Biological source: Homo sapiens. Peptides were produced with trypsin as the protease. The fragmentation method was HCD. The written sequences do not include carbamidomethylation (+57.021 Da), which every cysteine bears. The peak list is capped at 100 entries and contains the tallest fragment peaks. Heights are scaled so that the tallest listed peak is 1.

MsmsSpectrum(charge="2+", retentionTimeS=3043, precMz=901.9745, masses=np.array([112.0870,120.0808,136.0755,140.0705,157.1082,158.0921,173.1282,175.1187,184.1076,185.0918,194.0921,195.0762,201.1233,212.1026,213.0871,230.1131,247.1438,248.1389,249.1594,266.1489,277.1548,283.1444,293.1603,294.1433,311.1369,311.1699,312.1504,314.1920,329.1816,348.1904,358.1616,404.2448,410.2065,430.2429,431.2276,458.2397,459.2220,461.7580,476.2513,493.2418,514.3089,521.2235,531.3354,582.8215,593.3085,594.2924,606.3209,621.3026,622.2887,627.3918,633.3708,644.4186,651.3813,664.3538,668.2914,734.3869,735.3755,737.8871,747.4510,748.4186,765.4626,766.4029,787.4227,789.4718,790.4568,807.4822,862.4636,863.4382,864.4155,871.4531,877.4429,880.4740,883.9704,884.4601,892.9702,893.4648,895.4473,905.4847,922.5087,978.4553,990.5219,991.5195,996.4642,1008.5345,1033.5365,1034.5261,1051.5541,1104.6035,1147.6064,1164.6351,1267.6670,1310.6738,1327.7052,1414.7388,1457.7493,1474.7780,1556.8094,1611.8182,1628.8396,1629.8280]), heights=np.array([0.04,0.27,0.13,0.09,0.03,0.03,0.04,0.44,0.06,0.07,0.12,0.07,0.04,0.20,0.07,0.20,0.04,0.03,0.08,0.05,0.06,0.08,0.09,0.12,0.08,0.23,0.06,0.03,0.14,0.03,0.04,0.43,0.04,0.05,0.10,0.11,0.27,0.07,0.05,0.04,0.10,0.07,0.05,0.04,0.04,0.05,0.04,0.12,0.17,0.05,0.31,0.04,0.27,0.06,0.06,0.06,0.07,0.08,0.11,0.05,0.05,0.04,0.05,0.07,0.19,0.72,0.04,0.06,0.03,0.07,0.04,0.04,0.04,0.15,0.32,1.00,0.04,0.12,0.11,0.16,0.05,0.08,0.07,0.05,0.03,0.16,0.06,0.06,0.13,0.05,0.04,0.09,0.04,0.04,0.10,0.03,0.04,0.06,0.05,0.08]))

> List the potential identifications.
1. QTVFYLEDYLTVRR | confident, 99%

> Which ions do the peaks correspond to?
112.0870 = imm R-NH3, 120.0808 = imm F, 136.0755 = imm Y, 157.1082 = y_1-H2O, 158.0921 = y_1-NH3, 173.1282 = int TV-CO, 175.1187 = y_1, 201.1233 = int TV, 212.1026 = b_2-H2O, 213.0871 = b_2-NH3, 230.1131 = b_2, 247.1438 = int VF, 249.1594 = int YL-CO, 277.1548 = int YL, 283.1444 = int FY-CO, 311.1369 = int FY, 311.1699 = b_3-H2O, 314.1920 = y_2-NH3, 329.1816 = b_3, 348.1904 = int TVF, 358.1616 = int LED, 410.2065 = int VFY, 458.2397 = b_4-H2O, 459.2220 = b_4-NH3, 461.7580 = y_7++, 476.2513 = b_4, 514.3089 = y_4-NH3, 521.2235 = int YLED, 531.3354 = y_4, 582.8215 = y_9++, 621.3026 = b_5-H2O, 622.2887 = b_5-NH3, 627.3918 = y_5-NH3, 644.4186 = y_5, 664.3538 = y_10++, 734.3869 = b_6-H2O, 735.3755 = b_6-NH3, 737.8871 = y_11++, 787.4227 = y_12++, 789.4718 = y_6-H2O, 790.4568 = y_6-NH3, 807.4822 = y_6, 864.4155 = b_7-NH3, 892.9702 = precursor-H2O++, 893.4648 = precursor-NH3++, 905.4847 = y_7-NH3, 922.5087 = y_7, 978.4553 = b_8-H2O, 996.4642 = b_8, 1033.5365 = y_8-H2O, 1034.5261 = y_8-NH3, 1051.5541 = y_8, 1147.6064 = y_9-NH3, 1164.6351 = y_9, 1310.6738 = y_10-NH3, 1327.7052 = y_10, 1457.7493 = y_11-NH3, 1474.7780 = y_11, 1556.8094 = y_12-NH3, 1628.8396 = b_13

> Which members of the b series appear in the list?
b2, b3, b4, b8 and b13.

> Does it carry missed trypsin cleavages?
n = 1; after R13.

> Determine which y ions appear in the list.
y1, y4, y5, y6, y7, y8, y9, y10, y11 and y12.